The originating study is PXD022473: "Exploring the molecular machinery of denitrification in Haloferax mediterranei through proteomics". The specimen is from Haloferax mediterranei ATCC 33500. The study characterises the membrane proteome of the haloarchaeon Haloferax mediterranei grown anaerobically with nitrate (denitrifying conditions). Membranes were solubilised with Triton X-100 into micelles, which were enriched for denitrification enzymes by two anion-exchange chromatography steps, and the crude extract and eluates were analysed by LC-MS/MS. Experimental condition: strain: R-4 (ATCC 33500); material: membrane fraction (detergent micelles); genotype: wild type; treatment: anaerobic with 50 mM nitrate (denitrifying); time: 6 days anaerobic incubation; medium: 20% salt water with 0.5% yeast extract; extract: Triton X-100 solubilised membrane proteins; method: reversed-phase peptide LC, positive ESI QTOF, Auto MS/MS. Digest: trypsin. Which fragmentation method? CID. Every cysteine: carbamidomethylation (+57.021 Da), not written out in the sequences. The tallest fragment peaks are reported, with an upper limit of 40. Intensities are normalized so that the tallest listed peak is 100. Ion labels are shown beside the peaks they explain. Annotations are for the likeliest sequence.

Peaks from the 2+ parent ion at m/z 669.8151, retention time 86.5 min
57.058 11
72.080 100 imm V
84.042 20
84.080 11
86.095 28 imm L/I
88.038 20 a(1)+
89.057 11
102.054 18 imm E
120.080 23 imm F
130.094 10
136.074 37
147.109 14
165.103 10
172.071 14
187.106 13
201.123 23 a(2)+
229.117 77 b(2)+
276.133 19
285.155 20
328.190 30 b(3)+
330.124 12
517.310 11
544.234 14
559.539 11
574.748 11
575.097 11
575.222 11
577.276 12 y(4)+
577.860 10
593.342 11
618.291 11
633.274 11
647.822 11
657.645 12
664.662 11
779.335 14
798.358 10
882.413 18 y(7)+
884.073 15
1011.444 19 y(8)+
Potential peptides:
#1 DLVESFAESWR - 0.90
Molecular formula: C60H87N15O20 | Matched intensity: 49% | Bonds covered: 4 of 10 | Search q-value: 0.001 | Neutral mass: 1337.616 Da